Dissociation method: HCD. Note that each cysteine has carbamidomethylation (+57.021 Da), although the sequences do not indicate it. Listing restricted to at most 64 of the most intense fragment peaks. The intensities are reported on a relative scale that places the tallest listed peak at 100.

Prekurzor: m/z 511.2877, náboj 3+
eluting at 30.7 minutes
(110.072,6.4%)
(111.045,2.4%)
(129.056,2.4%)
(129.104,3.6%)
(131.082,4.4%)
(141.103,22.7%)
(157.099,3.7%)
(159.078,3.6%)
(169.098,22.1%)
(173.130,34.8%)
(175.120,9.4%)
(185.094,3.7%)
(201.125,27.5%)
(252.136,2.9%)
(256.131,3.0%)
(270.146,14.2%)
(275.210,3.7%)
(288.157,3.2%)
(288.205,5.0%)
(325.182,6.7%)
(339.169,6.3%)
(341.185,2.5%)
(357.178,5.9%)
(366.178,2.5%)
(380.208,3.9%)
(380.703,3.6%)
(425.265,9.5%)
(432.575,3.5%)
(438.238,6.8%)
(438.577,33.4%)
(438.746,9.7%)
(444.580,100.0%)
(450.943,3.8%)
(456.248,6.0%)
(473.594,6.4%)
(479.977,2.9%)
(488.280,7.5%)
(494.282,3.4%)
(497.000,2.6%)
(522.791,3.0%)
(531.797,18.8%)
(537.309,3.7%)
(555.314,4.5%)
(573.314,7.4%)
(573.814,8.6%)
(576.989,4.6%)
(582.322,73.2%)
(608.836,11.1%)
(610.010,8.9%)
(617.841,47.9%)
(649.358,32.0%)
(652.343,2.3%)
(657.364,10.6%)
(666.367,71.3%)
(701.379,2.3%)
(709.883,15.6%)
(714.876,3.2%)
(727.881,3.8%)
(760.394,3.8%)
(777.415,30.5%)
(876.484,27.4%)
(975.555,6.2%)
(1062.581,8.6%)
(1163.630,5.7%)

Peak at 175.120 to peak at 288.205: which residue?
The residue matching the gap of 113.085 is leucine or isoleucine (L/I), residue mass 113.084.

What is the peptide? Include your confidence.
ISPATSVVQHSHLR, 99%

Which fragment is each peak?
Imm-H	110.072
PA-CO internal	141.103
SP-CO internal	157.099
PA internal	169.098
a2+	173.130
y1+	175.120
SP internal	185.094
b2+	201.125
PAT-H2O internal	252.136
SPA internal	256.131
PAT internal	270.146
TSV internal	288.157
y2+	288.205
y5++	325.182
SPAT internal	357.178
y6-H2O++	380.208
y6-NH3++	380.703
y3+	425.265
y7++	438.746
y12+++	444.580
PATSV internal	456.248
y13+++	473.594
y8++	488.280
y4-H2O+	494.282
y9-H2O++	522.791
y9++	531.797
PATSVV internal	555.314
y10-H2O++	573.314
y10-NH3++	573.814
y10++	582.322
y11-H2O++	608.836
y11++	617.841
y5+	649.358
y12-H2O++	657.364
y12++	666.367
y13++	709.883
y6-NH3+	760.394
y6+	777.415
y7+	876.484
y8+	975.555
y9+	1062.581
y10+	1163.630